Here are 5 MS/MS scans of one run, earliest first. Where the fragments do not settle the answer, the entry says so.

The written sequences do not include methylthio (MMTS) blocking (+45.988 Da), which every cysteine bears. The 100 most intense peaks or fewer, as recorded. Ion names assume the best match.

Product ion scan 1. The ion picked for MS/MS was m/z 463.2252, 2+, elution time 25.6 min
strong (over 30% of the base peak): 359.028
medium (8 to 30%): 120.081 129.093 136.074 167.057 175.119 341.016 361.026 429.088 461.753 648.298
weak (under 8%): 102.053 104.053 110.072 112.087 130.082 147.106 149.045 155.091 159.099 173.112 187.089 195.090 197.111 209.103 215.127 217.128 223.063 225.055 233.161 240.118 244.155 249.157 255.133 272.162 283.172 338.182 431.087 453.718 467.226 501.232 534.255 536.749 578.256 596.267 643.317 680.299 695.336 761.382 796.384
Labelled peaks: y1 at 175.119; y2 at 338.182; y3 at 467.226; y4 at 596.267; y5 at 695.336; y6 at 796.384; y4-H2O at 578.256; p-H2O²⁺ at 453.718; immonium R-NH3 at 112.087; immonium Y at 136.074
Candidates:
- QTVEEYR via the M+1 peak | probable, 95%
Bonds covered: 6 of 6 | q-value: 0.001 | Protein: pre-rRNA 2'-O-ribose RNA methyltransferase FTSJ3 (FTSJ3, Q5ZKM1)

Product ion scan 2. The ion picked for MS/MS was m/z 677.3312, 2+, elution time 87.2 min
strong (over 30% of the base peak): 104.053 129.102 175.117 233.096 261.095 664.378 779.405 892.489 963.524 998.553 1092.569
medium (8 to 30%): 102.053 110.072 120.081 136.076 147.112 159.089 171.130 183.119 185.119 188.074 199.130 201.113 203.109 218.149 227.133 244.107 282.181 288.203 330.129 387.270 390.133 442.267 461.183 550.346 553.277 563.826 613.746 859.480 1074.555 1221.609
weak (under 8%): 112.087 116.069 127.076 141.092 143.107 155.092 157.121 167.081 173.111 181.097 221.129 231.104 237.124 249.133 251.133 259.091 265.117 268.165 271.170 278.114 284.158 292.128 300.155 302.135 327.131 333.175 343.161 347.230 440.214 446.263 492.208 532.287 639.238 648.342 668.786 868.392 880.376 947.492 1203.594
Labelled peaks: y1 at 175.117; y2 at 288.203; y3 at 387.270; y5 at 664.378; y6 at 779.405; y7 at 892.489; y8 at 963.524; y9 at 1092.569; y10 at 1221.609; b3 at 390.133; y9-H2O at 1074.555; y10-H2O at 1203.594; a2 at 233.096; EE internal at 259.091; NY internal at 278.114; ALD internal at 300.155; EEA internal at 330.129; LDN internal at 343.161; DNYV internal at 492.208; immonium E at 102.053; immonium M at 104.053; immonium R-NH3 at 112.087; immonium Y at 136.076
Candidates:
- MEEALDNYVIR via the M+1 peak | confident, 99%
Bonds covered: 9 of 10 | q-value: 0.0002 | Protein: Propionyl-CoA carboxylase alpha chain, mitochondrial (PCCA, A0A8V0XS41)

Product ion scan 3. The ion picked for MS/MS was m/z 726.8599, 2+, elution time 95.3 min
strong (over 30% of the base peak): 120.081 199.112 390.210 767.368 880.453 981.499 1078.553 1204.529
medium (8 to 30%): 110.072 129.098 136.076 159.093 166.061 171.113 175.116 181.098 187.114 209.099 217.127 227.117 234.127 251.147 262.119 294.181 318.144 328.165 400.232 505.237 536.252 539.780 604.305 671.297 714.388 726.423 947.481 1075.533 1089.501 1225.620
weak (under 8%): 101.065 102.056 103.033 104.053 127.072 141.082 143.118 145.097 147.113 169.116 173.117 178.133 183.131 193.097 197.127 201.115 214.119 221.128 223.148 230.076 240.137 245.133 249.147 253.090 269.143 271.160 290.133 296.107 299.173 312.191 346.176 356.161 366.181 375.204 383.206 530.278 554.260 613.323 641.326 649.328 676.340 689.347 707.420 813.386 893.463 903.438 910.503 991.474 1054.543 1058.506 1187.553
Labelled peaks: y1 at 175.116; y3 at 390.210; y4 at 505.237; y5 at 604.305; y6 at 767.368; y7 at 880.453; y8 at 981.499; y9 at 1078.553; y9²⁺ at 539.780; y10 at 1225.620; b8 at 947.481; b3-H2O at 356.161; b5-H2O at 554.260; a1 at 102.056; a3 at 346.176; PTI-H2O internal at 294.181; PTI internal at 312.191; PTIYVD internal at 689.347; immonium F at 120.081; immonium Y at 136.076
Candidates:
- EPFPTIYVDSQR via the M+1 peak | confident, 99%
Bonds covered: 9 of 11 | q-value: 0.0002

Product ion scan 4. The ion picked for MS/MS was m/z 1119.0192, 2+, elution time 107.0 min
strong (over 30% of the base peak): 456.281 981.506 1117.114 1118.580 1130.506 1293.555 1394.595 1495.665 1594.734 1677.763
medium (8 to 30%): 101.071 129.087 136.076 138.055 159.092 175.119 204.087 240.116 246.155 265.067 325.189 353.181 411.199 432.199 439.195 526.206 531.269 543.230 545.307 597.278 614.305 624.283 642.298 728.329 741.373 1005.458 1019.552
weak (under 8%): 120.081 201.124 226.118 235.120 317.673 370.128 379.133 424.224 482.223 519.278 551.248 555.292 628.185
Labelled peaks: y1 at 175.119; y2 at 246.155; y9 at 981.506; y10 at 1130.506; y13 at 1495.665; y14 at 1594.734; b6 at 543.230; b7 at 642.298; b8 at 741.373; b6-NH3 at 526.206; b7-H2O at 624.283; a7 at 614.305; VT internal at 201.124; immonium Q at 101.071; immonium Y at 136.076; immonium W at 159.092
Candidates:
- WGGGGQVVTTYCPANNEPIAR via the M+1 peak | probable, 90%
Bonds covered: 7 of 20 | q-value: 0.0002 | Protein: Alpha-aminoadipic semialdehyde dehydrogenase (ALDH7A1, A0A8V0X4A6)

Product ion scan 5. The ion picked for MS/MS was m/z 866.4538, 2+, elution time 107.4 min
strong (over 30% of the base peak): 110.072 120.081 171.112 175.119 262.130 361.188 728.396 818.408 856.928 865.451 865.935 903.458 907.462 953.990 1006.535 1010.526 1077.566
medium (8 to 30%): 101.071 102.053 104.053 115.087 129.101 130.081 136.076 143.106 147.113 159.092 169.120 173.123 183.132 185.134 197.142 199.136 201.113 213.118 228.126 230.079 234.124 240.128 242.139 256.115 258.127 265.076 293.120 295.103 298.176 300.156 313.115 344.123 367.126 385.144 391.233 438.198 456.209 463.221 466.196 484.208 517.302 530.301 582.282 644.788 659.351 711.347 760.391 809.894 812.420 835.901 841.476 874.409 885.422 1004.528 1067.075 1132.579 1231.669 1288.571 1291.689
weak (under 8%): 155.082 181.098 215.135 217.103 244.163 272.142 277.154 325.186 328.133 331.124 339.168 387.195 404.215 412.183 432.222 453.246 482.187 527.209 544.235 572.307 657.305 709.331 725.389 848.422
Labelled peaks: y1 at 147.113; y3 at 404.215; y4 at 517.302; y6 at 728.396; y7 at 841.476; y8 at 1004.528; y10 at 1231.669; y1-H2O at 129.101; b5-NH3 at 484.208; b6-H2O at 582.282; b8-NH3 at 874.409; a1 at 101.071; immonium Y at 136.076
Candidates:
- QN[Deamidated]GTVVQYLPNLQEK | possible, 50%

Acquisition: The sample derives from Gallus gallus. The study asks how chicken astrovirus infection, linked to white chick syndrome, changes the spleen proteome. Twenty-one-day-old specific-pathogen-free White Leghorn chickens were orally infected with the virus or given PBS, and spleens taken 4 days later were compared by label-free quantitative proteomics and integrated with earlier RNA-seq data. Sample conditions: strain: specific-pathogen-free White Leghorn; material: spleen; time: 4 days post-infection. Digestion of the proteins employed trypsin. MS used: Q Exactive.